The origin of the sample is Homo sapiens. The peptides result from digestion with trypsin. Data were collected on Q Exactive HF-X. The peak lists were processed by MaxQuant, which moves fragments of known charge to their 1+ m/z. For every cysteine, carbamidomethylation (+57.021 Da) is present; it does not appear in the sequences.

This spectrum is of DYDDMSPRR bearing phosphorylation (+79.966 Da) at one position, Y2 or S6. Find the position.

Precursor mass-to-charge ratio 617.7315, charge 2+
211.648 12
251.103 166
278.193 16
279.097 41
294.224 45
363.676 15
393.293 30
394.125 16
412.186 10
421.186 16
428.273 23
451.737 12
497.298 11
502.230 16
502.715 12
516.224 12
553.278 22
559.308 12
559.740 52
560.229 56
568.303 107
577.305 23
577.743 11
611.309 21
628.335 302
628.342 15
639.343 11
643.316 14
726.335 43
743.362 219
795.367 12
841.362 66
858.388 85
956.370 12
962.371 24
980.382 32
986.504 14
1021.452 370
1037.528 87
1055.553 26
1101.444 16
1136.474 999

S6 is the site: DYDDMS(ph)PRR. Looking at b2 at 279.097, b3 at 394.125 and y7 at 956.370, the match is with S6, not with Y2.

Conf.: confident, 99%
Peak assignments: 251.10 [a2], 279.10 [b2], 394.13 [b3], 428.27 [y3], 497.30 [y4-H3PO4], 560.23 [y8^2+], 628.34 [y5-H3PO4], 743.36 [y6-H3PO4], 858.39 [y7-H3PO4], 956.37 [y7], 962.37 [b8-H3PO4], 1021.45 [y8-H3PO4]